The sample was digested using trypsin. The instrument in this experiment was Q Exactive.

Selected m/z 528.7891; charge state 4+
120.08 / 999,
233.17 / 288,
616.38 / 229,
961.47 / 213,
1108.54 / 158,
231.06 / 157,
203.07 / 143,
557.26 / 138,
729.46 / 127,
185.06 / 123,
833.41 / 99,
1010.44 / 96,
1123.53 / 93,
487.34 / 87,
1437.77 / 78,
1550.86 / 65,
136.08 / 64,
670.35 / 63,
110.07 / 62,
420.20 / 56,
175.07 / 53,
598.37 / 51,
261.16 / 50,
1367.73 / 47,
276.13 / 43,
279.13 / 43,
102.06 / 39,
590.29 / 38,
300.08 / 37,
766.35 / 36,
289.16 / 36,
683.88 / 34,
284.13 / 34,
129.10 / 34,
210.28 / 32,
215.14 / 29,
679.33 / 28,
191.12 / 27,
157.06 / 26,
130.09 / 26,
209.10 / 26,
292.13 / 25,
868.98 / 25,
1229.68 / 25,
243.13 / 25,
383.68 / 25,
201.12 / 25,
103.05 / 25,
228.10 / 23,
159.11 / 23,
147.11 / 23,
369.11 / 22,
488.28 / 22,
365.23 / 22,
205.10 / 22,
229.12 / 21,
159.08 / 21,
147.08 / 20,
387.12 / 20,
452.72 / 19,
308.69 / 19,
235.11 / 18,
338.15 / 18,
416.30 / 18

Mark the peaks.
- 147.11: y1 +K
- 416.30: y3 +IR
- 487.34: y4 +A
- 616.38: y5 +E
- 308.69: y5 2+
- 729.46: y6 +I
- 365.23: y6 2+
- 1229.68: y10
- 683.88: y11 2+ +H
- 1437.77: y12 +A
- 1550.86: y13 +I
- 868.98: y15 2+ +SV
- 261.16: b2 +FL
- 129.10: y1-H2O
- 130.09: y1-NH3
- 598.37: y5-H2O
- 233.17: a2
- 175.07: int. DS-CO
- 185.06: int. DS-H2O
- 201.12: int. LD-CO
- 203.07: int. DS
- 209.10: int. AH
- 215.14: int. EI-CO
- 229.12: int. LD
- 243.13: int. EI
- 338.15: int. AHE
- 102.06: immonium E
- 110.07: immonium H
- 120.08: immonium F

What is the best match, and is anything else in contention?
FLDSVIAHEEEIIEAIRK
Confidence in the match: 99%

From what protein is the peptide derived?
Putative aldehyde dehydrogenase AldX (aldX, P46329), residues 38 to 55.

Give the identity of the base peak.
m/z 120.08 is immonium F: the immonium ion of phenylalanine.

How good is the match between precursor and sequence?
Error +0.5 ppm vs. calculated m/z 528.7888.